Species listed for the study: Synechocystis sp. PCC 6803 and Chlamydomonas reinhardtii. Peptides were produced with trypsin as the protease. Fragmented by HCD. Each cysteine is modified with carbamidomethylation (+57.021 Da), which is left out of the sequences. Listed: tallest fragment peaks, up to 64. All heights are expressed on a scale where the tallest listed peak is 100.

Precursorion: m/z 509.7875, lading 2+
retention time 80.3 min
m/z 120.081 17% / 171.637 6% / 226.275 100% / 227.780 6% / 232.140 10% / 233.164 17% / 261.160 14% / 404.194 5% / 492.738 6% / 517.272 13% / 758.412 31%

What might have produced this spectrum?
1. FLLQLGDGR	0.99

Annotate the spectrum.
imm F (120.081), y2+ (232.140), a2+ (233.164), b2+ (261.160), y5+ (517.272), y7+ (758.412)

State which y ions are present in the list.
y2, y5 and y7.